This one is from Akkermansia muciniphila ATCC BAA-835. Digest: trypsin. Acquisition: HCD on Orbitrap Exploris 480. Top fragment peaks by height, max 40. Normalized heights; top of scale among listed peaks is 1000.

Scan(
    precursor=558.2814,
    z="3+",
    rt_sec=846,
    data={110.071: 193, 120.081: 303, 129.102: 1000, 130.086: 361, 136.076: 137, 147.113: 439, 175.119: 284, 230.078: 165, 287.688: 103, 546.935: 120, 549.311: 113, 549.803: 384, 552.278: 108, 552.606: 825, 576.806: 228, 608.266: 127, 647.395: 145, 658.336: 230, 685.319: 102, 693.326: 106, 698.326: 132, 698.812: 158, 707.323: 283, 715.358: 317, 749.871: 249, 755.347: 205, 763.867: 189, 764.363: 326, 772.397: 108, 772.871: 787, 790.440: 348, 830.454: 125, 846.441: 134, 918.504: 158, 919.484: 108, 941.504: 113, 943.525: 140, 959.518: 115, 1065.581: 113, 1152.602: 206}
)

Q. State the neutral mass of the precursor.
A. The calculation (m/z − 1.00728) × 3 returns 1671.822 Da.

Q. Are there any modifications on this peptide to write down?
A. No.

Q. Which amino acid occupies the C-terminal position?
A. Lysine (K)

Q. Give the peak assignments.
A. 147.113: y1 +K | 287.688: y5^2 | 790.440: y7 +TD | 918.504: y8 +Q | 1065.581: y9 +F | 1152.602: y10 +S | 576.806: y10^2 | 658.336: y11^2 +Y | 715.358: y12^2 +N | 772.871: y13^2 +D | 608.266: b5 | 707.323: b12^2 | 763.867: b13^2 +L | 129.102: y1-18 | 130.086: y1-17 | 764.363: y13-17^2 | 698.326: b12-18^2 | 698.812: b12-17^2 | 552.278: precursor-18^3 | 552.606: precursor-17^3 | 230.078: int(DN) | 120.081: imm. F | 136.076: imm. Y

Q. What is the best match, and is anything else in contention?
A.
- KDNYSFQTDRGTLK (99%)

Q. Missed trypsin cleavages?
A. The chain stayed uncut after K1 and R10, which makes 2.

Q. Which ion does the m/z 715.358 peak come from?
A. m/z 715.358 corresponds to y12^2, i.e. the last 12 residues (NYSFQTDRGTLK), charge 2+.